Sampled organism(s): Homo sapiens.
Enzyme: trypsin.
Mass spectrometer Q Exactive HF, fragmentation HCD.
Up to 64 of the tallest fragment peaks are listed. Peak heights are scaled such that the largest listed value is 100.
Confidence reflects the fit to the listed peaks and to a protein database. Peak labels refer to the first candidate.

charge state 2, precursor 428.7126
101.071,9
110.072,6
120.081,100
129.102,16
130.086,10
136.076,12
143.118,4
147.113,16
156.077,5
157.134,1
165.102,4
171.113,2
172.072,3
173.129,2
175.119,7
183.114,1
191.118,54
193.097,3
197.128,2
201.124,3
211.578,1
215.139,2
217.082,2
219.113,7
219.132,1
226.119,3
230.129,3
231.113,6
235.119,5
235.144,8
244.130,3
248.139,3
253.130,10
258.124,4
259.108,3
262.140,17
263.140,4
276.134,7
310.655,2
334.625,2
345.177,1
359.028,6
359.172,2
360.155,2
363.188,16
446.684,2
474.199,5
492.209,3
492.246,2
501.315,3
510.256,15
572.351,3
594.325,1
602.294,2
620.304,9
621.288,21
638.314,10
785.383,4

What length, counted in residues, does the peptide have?
7 residues.

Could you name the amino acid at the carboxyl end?
Lysine (K).

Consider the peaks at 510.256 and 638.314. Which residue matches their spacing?
The separation is 128.058, consistent with glutamine (Q) at residue mass 128.059.

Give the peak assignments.
  147.113 y1+ +K
  262.140 y2+ +D
  363.188 y3+ +T
  510.256 y4+ +F
  638.314 y5+ +Q
  785.383 y6+ +F
  219.113 b2+ +AF
  129.102 y1-H2O+
  130.086 y1-NH3+
  244.130 y2-H2O+
  345.177 y3-H2O+
  492.246 y4-H2O+
  620.304 y5-H2O+
  621.288 y5-NH3+
  310.655 y5-H2O++
  191.118 a2+
  217.082 internal TD
  248.139 internal FQ-CO
  276.134 internal FQ
  492.209 internal QFTD
  101.071 immonium Q
  120.081 immonium F

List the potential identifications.
1) AFQFTDK (near certain)